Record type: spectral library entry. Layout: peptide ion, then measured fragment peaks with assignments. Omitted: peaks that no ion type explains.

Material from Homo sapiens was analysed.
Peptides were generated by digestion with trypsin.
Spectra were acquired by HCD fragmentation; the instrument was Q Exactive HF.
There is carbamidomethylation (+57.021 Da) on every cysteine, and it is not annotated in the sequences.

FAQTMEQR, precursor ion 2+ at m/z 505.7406
101.07[243] <imm(Q)>
104.05[166] <imm(M)>
120.08[999] <imm(F)>
175.12[277] <y1>
191.12[440] <a2>
219.11[174] <b2>
303.18[217] <y2>
387.68[209] <y6-H2O(2+)>
432.22[163] <y3>
563.26[223] <y4>
664.31[502] <y5>
775.34[177] <y6-NH3>
792.37[388] <y6>
863.40[206] <y7>
Match confidence: 99%

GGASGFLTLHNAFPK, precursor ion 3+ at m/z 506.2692
110.07[206] <imm(H)>
115.05[138] <b2>
120.08[999] <imm(F)>
129.10[262] <y1-H2O>
130.09[91] <y1-NH3>
131.08[106] <int(AS-CO)>
141.07[240] <int(AS-H2O)>
147.11[189] <y1>
159.08[135] <int(AS)>
186.09[153] <b3>
244.17[400] <y2>
292.13[123] <int(SGF)>
357.19[85] <y6(2+)>
520.80[110] <y9(2+)>
622.85[98] <y11(2+)>
666.36[114] <y12(2+)>
713.38[169] <y6>
826.46[104] <y7>
927.51[186] <y8>
Match confidence: 99%

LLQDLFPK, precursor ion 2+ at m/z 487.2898
101.07[186] <imm(Q)>
120.08[488] <imm(F)>
129.10[179] <y1-H2O>
130.09[101] <y1-NH3>
147.11[189] <y1>
199.18[999] <a2>
226.15[79] <y2-H2O>
227.18[176] <b2>
242.15[70] <int(LQ)>
244.09[106] <int(QD)>
244.17[775] <y2>
357.18[254] <int(LQD)>
391.23[153] <y3>
504.24[114] <int(QDLF)>
504.32[100] <y4>
619.35[155] <y5>
729.39[93] <y6-H2O>
730.38[201] <y6-NH3>
747.40[481] <y6>
860.48[182] <y7>
Match confidence: 99%